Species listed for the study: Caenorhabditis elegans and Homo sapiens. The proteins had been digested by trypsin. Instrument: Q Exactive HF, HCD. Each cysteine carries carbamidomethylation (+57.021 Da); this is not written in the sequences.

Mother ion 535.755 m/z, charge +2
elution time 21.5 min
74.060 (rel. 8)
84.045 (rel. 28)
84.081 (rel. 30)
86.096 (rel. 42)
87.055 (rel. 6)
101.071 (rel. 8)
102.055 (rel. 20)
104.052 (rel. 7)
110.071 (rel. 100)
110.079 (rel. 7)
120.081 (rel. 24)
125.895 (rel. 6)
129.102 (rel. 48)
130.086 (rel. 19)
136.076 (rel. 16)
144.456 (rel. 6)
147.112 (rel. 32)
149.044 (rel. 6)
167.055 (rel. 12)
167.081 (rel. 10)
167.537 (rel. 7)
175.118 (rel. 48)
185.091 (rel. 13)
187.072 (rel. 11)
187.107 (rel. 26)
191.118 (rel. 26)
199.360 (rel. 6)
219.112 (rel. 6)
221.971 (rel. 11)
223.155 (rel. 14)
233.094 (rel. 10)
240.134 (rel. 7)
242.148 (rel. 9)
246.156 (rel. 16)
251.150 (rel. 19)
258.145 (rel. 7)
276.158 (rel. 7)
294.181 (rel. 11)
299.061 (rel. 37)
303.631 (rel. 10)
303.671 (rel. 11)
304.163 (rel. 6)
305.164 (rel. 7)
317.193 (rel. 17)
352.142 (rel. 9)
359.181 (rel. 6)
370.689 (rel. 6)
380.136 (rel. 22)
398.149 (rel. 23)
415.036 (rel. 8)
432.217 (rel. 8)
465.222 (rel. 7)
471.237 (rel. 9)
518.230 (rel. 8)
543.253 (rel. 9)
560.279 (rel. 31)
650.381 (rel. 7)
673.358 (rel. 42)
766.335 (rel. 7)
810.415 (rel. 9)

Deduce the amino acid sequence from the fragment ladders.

For the precursor at m/z 535.755 in charge state 2+, the neutral mass is 1069.495 Da.

y-ion series, C-terminus onward, starting at 19.018 (water plus a proton):
y1 175.118: +156.100 = R
y2 246.156: +71.038 = A
y3 317.193: +71.037 = A
y4 432.217: +115.024 = D
y5 560.279: +128.062 = Q
y6 673.358: +113.079 = L/I
y7 810.415: +137.057 = H
Last y ion to MH+: 260.09 = a gap, perhaps E + M

The steps fix {260.09}HLQDAAR, where a mass stands for residues that they leave open. Each L may be isoleucine.

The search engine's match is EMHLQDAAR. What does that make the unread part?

- EM: calculated 260.083, observed 260.09
Calculated mass 1069.497 Da; observed 1069.495 Da.

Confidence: 0.99
Labelled peaks: {"110.071": "imm. H", "175.118": "y1", "86.096": "imm. L/I", "673.358": "y6", "560.279": "y5", "84.045": "imm. E-H2O", "398.149": "b3", "380.136": "b3-H2O", "102.055": "a1", "251.150": "internal-HL", "317.193": "y3", "246.156": "y2", "223.155": "internal-HL-CO", "187.072": "internal-DA", "233.094": "a2", "242.148": "internal-LQ", "471.237": "y8 2+", "543.253": "y5-NH3", "810.415": "y7", "432.217": "y4", "101.071": "imm. Q", "104.052": "imm. M"}